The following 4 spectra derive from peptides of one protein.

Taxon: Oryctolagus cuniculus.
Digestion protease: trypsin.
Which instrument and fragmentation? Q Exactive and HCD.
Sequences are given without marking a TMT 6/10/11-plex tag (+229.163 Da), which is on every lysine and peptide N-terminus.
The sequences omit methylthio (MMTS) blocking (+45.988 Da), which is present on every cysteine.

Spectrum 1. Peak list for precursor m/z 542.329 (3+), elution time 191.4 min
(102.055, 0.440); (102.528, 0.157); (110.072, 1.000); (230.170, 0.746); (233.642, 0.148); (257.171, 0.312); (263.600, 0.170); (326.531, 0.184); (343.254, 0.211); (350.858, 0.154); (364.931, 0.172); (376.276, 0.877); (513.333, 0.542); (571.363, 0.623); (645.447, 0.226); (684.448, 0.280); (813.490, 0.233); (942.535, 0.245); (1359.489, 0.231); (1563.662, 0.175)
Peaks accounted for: 376.276 -> y1 +K, 513.333 -> y2 +H, 257.171 -> y2++, 343.254 -> b1 +L, 571.363 -> b3 +LD, 684.448 -> b4 +I, 813.490 -> b5 +E, 942.535 -> b6 +E, 102.055 -> immonium E, 110.072 -> immonium H, 230.170 -> whole tag
First choice: LLDIEEAVHK
Posterior probability: 99%

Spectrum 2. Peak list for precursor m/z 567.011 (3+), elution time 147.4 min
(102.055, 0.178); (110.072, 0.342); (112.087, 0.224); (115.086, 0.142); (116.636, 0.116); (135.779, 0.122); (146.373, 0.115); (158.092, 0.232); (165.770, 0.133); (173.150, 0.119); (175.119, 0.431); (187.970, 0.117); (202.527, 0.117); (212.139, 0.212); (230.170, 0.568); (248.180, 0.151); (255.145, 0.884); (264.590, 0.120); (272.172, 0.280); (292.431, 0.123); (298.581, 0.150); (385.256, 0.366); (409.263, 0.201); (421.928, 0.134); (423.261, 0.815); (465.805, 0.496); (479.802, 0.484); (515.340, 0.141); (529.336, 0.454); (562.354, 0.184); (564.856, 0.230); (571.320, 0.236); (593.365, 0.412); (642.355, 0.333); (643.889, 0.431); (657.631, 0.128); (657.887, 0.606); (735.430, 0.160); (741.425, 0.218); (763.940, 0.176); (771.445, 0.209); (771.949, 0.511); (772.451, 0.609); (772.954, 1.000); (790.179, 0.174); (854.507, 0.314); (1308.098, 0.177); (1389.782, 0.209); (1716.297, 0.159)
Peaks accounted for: 175.119 -> y1 +R, 272.172 -> y2 +P, 385.256 -> y3 +L, 571.320 -> y5 +GE, 642.355 -> y6 +A, 741.425 -> y7 +V, 854.507 -> y8 +L, 423.261 -> b3++ +KEE, 479.802 -> b4++ +L, 529.336 -> b5++ +V, 564.856 -> b6++ +A, 593.365 -> b7++ +G, 657.887 -> b8++ +E, 158.092 -> y1-NH3, 255.145 -> y2-NH3, 102.055 -> immonium E, 112.087 -> immonium R-NH3, 230.170 -> whole tag
First choice: KEELVAGELPR
Posterior probability: 99%

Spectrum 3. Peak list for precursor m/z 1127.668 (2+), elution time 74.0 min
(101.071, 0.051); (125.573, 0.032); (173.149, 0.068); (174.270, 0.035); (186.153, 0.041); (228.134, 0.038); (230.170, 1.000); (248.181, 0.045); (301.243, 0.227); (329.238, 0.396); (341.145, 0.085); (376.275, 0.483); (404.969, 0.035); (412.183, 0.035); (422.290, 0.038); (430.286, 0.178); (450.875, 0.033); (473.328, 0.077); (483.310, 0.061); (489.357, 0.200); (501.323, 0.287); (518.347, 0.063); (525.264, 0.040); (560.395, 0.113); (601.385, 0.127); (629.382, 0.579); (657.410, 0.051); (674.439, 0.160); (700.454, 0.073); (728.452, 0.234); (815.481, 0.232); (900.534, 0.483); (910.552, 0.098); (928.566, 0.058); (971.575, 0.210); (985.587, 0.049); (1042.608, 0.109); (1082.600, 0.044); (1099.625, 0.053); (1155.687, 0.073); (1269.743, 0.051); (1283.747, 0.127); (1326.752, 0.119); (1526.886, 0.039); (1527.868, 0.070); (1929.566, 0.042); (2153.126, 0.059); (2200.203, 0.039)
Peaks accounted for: 376.275 -> y1 +K, 489.357 -> y2 +L, 560.395 -> y3 +A, 674.439 -> y4 +N, 900.534 -> y6 +PE, 971.575 -> y7 +A, 1099.625 -> y8 +Q, 1269.743 -> y10 +GL, 1326.752 -> y11 +G, 1526.886 -> y13 +SL, 329.238 -> b1 +V, 430.286 -> b2 +T, 501.323 -> b3 +A, 629.382 -> b4 +Q, 728.452 -> b5 +V, 815.481 -> b6 +S, 928.566 -> b7 +L, 985.587 -> b8 +G, 1042.608 -> b9 +G, 1155.687 -> b10 +L, 1283.747 -> b11 +Q, 657.410 -> y4-NH3, 1082.600 -> y8-NH3, 483.310 -> b3-H2O, 910.552 -> b7-H2O, 301.243 -> a1, 473.328 -> a3, 601.385 -> a4, 700.454 -> a5, 228.134 -> internal QV, 341.145 -> internal PEN, 412.183 -> internal APEN, 525.264 -> internal PENAL, 101.071 -> immonium Q, 230.170 -> whole tag
First choice: VTAQVSLGGLQAPENALK
Posterior probability: 99%

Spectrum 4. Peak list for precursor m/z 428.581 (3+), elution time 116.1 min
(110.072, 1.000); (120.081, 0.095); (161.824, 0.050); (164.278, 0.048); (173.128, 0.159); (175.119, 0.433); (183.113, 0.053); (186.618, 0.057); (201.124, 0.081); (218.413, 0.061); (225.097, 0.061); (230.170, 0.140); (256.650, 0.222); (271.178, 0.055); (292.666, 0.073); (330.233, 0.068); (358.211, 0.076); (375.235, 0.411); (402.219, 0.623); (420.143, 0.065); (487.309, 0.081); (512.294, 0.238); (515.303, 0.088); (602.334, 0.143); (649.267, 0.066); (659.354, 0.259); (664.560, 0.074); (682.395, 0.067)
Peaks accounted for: 175.119 -> y1 +R, 375.235 -> y3 +SL, 512.294 -> y4 +H, 256.650 -> y4++, 682.395 -> y6 +GL, 402.219 -> b2 +GD, 515.303 -> b3 +L, 602.334 -> b4 +S, 659.354 -> b5 +G, 271.178 -> y2-NH3, 358.211 -> y3-NH3, 487.309 -> a3, 173.128 -> internal LS-CO, 183.113 -> internal LS-H2O, 201.124 -> internal LS, 225.097 -> internal HS, 110.072 -> immonium H, 230.170 -> whole tag
First choice: GDLSGLHSLR
Posterior probability: 99%

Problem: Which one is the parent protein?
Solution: Xin actin binding repeat containing 1 (XIRP1, G1U037).